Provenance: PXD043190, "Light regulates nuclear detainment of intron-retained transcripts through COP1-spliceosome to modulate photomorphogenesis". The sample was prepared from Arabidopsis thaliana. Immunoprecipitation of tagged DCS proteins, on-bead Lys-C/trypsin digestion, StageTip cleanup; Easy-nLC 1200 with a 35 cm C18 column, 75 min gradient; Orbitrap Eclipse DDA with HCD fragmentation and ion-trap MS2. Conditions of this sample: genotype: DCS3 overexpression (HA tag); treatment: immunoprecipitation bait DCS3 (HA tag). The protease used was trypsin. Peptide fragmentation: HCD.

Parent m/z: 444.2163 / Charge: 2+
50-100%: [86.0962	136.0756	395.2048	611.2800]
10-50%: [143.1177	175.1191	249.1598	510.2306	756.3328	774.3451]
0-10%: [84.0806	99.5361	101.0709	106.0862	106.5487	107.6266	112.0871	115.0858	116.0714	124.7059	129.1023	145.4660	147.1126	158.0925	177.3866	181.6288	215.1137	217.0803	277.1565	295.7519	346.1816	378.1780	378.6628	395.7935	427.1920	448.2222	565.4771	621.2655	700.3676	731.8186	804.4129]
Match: IYTDYGR
Probability correct: 0.99
Mods: none
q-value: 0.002
Marked peaks: 86.10 imm(L/I) | 112.09 imm(R-NH3) | 136.08 imm(Y) | 158.09 y1-NH3 | 175.12 y1 | 215.11 y2-NH3 | 217.08 int TD | 249.16 a2 | 277.16 b2 | 378.18 y3-NH3 | 395.20 y3 | 510.23 y4 | 611.28 y5 | 756.33 y6-H2O | 774.35 y6